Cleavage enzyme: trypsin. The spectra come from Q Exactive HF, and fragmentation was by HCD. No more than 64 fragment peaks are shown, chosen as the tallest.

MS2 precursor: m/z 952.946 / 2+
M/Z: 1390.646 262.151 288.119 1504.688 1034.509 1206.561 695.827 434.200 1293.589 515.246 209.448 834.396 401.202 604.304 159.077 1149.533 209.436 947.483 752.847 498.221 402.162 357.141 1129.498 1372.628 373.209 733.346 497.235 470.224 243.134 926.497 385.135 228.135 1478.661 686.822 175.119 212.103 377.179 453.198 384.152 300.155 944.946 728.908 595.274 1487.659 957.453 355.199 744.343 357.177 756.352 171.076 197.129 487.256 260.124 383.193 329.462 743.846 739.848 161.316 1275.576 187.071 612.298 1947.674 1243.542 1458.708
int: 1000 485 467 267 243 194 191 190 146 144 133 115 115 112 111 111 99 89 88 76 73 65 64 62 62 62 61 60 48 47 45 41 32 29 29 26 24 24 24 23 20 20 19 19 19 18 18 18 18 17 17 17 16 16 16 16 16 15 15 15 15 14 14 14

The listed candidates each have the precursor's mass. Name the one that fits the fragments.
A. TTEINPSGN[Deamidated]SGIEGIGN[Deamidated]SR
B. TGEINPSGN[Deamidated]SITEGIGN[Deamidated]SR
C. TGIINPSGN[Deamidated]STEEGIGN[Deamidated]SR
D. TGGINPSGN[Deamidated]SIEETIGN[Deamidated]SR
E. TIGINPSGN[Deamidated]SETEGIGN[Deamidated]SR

(B)
The b and y ion matches total 6 for A, 22 for B, 7 for C, 5 for D and 7 for E.

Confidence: very strong, 99%
Interpreted peaks: 1390.646 y14; 262.151 y2; 288.119 b3; 1504.688 y15; 1034.509 y10; 1206.561 y12; 695.827 y14^2+; 434.200 y4; 1293.589 y13; 515.246 b5; 834.396 y8; 401.202 b4; 604.304 y6; 159.077 b2; 1149.533 y11; 947.483 y9; 752.847 y15^2+; 498.221 b5-NH3; 357.141 int. PSGN[Deamidated]; 1372.628 y14-H2O; 373.209 a4; 733.346 y7; 497.235 b5-H2O; 243.134 int. EI; 228.135 int. IN; 686.822 y14-H2O^2+; 175.119 y1; 212.103 int. NP; 377.179 y3; 300.155 int. GEI; 595.274 b6-NH3; 1487.659 y15-NH3; 744.343 y15-H2O^2+ iso1; 357.177 int. EIN; 756.352 b8; 260.124 a3; 383.193 b4-H2O; 743.846 y15-H2O^2+; 1275.576 y13-H2O; 187.071 int. GE; 612.298 b6